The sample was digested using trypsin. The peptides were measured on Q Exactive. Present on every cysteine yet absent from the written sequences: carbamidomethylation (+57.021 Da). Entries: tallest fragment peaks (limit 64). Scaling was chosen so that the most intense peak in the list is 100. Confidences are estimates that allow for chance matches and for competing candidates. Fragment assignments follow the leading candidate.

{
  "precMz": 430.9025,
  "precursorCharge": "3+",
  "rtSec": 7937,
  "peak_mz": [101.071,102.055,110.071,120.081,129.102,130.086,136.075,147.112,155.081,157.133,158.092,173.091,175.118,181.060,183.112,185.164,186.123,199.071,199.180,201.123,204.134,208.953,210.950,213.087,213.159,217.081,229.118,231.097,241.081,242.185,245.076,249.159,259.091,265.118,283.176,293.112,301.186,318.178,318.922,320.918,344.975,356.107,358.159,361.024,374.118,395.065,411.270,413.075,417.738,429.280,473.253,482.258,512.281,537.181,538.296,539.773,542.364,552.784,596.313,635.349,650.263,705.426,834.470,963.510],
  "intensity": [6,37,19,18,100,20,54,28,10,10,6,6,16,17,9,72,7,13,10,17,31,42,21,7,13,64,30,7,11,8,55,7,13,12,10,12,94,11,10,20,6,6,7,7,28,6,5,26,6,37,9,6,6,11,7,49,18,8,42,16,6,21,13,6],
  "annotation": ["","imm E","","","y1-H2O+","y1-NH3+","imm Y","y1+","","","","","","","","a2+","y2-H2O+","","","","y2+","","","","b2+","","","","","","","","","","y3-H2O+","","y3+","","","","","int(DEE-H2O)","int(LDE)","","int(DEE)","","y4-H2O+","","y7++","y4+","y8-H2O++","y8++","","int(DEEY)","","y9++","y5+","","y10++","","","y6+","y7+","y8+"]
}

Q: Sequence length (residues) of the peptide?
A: Number of residues: 11.

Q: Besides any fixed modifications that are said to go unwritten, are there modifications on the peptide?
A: No.

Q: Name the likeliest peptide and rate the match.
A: VLDEEYIKPGK 0.99

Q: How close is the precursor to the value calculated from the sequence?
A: Against the calculated m/z of 430.9028, the error is -0.8 ppm.

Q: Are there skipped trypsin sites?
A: No missed sites.